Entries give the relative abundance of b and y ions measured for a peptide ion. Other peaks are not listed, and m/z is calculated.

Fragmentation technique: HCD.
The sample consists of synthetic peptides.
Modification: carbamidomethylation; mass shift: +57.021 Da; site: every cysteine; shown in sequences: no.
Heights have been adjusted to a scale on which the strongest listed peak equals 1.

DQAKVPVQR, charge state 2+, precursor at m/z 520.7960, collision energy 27
175.119 [0.060] (y1), 244.093 [0.440] (b2), 303.178 [0.010] (y2), 315.130 [0.270] (b3), 363.735 [0.060] (y6^2+), 399.253 [0.170] (y7^2+),
402.246 [0.020] (y3), 443.225 [0.110] (b4), 463.283 [0.280] (y8^2+), 499.299 [1.000] (y4), 542.293 [0.350] (b5), 598.367 [0.530] (y5),
726.462 [0.270] (y6), 738.414 [0.010] (b7), 797.499 [0.310] (y7), 866.473 [0.020] (b8)

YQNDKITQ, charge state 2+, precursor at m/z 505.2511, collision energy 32
147.076 [0.790] (y1), 248.124 [0.580] (y2), 292.129 [0.630] (b2), 361.208 [0.050] (y3), 489.303 [0.160] (y4), 521.199 [0.100] (b4),
604.330 [0.160] (y5), 649.294 [0.070] (b5), 718.373 [1.000] (y6), 762.378 [0.230] (b6), 846.432 [0.190] (y7), 863.426 [0.140] (b7)

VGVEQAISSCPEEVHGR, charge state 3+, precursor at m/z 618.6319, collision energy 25
157.097 [0.130] (b2), 232.140 [0.120] (y2), 256.166 [0.190] (b3), 369.199 [0.190] (y3), 385.208 [0.200] (b4), 412.206 [0.560] (y7^2+),
468.268 [0.120] (y4), 492.222 [0.220] (y8^2+), 513.267 [0.110] (b5), 535.738 [0.310] (y9^2+), 579.254 [1.000] (y10^2+), 584.304 [0.230] (b6),
597.310 [0.130] (y5), 635.796 [0.790] (y11^2+), 671.314 [0.930] (y12^2+), 697.388 [0.170] (b7), 726.353 [0.250] (y6), 735.344 [0.630] (y13^2+),
799.865 [0.760] (y14^2+), 823.406 [0.790] (y7), 849.399 [0.110] (y15^2+), 877.910 [0.620] (y16^2+), 983.436 [0.120] (y8), 1031.483 [0.040] (b10),
1070.468 [0.170] (y9), 1157.500 [0.280] (y10)

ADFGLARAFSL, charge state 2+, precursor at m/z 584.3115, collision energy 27
132.102 [0.200] (y1), 187.071 [0.220] (b2), 219.134 [0.670] (y2), 334.140 [0.100] (b3), 366.202 [0.070] (y3), 389.235 [0.040] (y7^2+),
391.161 [0.200] (b4), 401.714 [0.040] (b8^2+), 417.745 [0.010] (y8^2+), 437.239 [0.010] (y4), 475.248 [0.030] (b9^2+), 491.279 [0.390] (y9^2+),
504.245 [0.150] (b5), 518.764 [0.050] (b10^2+), 548.793 [0.010] (y10^2+), 593.341 [0.240] (y5), 664.378 [1.000] (y6), 731.383 [0.110] (b7),
777.462 [0.370] (y7), 802.421 [0.170] (b8), 834.483 [0.990] (y8), 949.489 [0.460] (b9), 981.552 [0.290] (y9), 1036.521 [0.150] (b10),
1096.579 [0.040] (y10)

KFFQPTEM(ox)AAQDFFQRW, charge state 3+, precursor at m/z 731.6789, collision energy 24
205.097 [0.727] (y1), 361.198 [0.364] (y2), 489.257 [0.545] (y3), 513.242 [0.455] (b8^2+), 513.743 [0.364] (y7^2+), 548.760 [0.818] (b9^2+),
549.262 [0.455] (y8^2+), 551.298 [0.636] (b4), 584.279 [0.455] (b10^2+), 584.780 [0.182] (y9^2+), 636.325 [0.727] (y4), 648.308 [0.182] (b11^2+),
705.822 [0.455] (b12^2+), 749.398 [0.182] (b6), 779.356 [0.182] (b13^2+), 783.394 [0.545] (y5), 821.870 [0.545] (y13^2+), 878.441 [0.364] (b7),
898.421 [1.000] (y6), 994.970 [0.364] (b16^2+), 1025.476 [0.182] (b8), 1026.479 [0.909] (y7), 1096.513 [0.273] (b9), 1097.516 [0.364] (y8),
1167.550 [0.273] (b10), 1168.553 [0.182] (y9)

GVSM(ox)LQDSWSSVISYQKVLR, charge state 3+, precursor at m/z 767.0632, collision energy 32
157.097 [0.224] (b2), 175.119 [0.284] (y1), 244.129 [0.194] (b3), 288.203 [0.119] (y2), 387.271 [0.179] (y3), 391.165 [0.090] (b4),
447.264 [0.164] (y7^2+), 503.806 [0.164] (y8^2+), 504.249 [0.149] (b5), 515.366 [0.164] (y4), 553.340 [0.045] (y9^2+), 596.856 [0.149] (y10^2+),
632.307 [0.045] (b6), 640.372 [0.224] (y11^2+), 643.425 [0.224] (y5), 733.412 [0.179] (y12^2+), 776.928 [0.373] (y13^2+), 806.488 [0.299] (y6),
834.441 [0.702] (y14^2+), 893.520 [1.000] (y7), 898.471 [0.627] (y15^2+), 955.013 [0.791] (y16^2+), 1006.604 [0.851] (y8), 1028.530 [0.090] (y17^2+),
1072.046 [0.209] (y18^2+), 1105.673 [0.164] (y9), 1192.705 [0.313] (y10), 1279.737 [0.328] (y11), 1465.816 [0.045] (y12)

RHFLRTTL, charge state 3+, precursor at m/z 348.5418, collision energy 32
132.102 [0.360] (y1), 147.587 [0.470] (b2^2+), 221.121 [0.090] (b3^2+), 277.664 [0.050] (b4^2+), 294.167 [1.000] (b2), 355.714 [0.240] (b5^2+),
441.236 [0.250] (b3), 456.762 [0.040] (b7^2+), 490.298 [0.560] (y4), 554.320 [0.090] (b4), 603.382 [0.530] (y5), 750.451 [0.170] (y6)

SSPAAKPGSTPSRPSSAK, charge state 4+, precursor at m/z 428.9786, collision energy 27
147.113 [0.050] (y1), 175.071 [0.190] (b2), 343.161 [0.020] (b4), 391.207 [0.070] (y12^3+), 415.230 [0.100] (y8^2+), 433.905 [0.040] (y13^3+),
441.233 [0.020] (b14^3+), 457.584 [0.030] (y14^3+), 465.754 [0.020] (y9^2+), 481.263 [0.280] (y15^3+), 489.267 [0.030] (y5), 509.270 [0.020] (y10^2+),
513.614 [1.000] (y16^3+), 537.781 [0.050] (y11^2+), 542.625 [0.020] (y17^3+), 586.307 [0.710] (y12^2+), 650.354 [0.070] (y13^2+), 661.347 [0.020] (b14^2+),
685.873 [0.080] (y14^2+), 721.392 [0.060] (y15^2+), 829.453 [0.060] (y8), 1171.607 [0.020] (y12)

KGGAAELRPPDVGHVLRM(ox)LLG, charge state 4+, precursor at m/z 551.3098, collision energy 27
462.581 [0.444] (b14^3+), 495.604 [0.222] (b15^3+), 514.262 [0.222] (b6), 533.298 [0.111] (b16^3+), 546.793 [1.000] (b11^2+), 555.826 [0.556] (y10^2+),
563.659 [0.556] (y15^3+), 624.838 [0.333] (b13^2+), 672.039 [0.556] (b19^3+), 692.046 [0.889] (y20^3+), 693.368 [0.222] (b14^2+), 718.428 [0.222] (y6),
817.496 [0.111] (y7)

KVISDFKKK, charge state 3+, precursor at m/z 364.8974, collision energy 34
147.113 [0.542] (y1), 228.171 [0.125] (b2), 275.208 [0.750] (y2), 275.689 [0.667] (y4^2+), 341.255 [0.083] (b3), 376.719 [0.167] (y6^2+),
403.303 [0.542] (y3), 433.261 [0.125] (y7^2+), 482.795 [0.042] (y8^2+), 543.314 [0.125] (b5), 550.371 [0.292] (y4), 665.398 [0.167] (y5),
752.430 [1.000] (y6), 865.514 [0.125] (y7)

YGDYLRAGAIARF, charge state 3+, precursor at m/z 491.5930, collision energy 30
166.086 [0.020] (y1), 221.092 [0.050] (b2), 336.119 [0.040] (b3), 393.224 [0.020] (y3), 431.256 [0.030] (y8^2+), 487.798 [0.080] (y9^2+),
506.309 [0.020] (y4), 569.330 [0.240] (y10^2+), 626.844 [0.290] (y11^2+), 634.367 [0.020] (y6), 655.354 [1.000] (y12^2+), 705.404 [0.030] (y7)

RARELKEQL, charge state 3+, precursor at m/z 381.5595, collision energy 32
132.102 [0.360] (y1), 192.627 [0.130] (b3^2+), 228.146 [0.060] (b2), 257.148 [0.680] (b4^2+), 313.690 [1.000] (b5^2+), 377.738 [0.770] (b6^2+),
384.247 [0.050] (b3), 442.259 [0.640] (b7^2+), 506.288 [0.330] (b8^2+), 626.373 [0.110] (b5)

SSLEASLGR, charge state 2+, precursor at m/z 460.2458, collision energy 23
175.071 [0.210] (b2), 175.119 [0.010] (y1), 232.140 [0.100] (y2), 288.155 [0.110] (b3), 345.224 [0.090] (y3), 373.214 [0.550] (y7^2+),
416.730 [0.050] (y8^2+), 417.198 [0.190] (b4), 432.257 [0.430] (y4), 488.235 [0.070] (b5), 503.294 [0.990] (y5), 575.267 [0.020] (b6),
632.336 [1.000] (y6), 745.420 [0.380] (y7), 832.452 [0.020] (y8)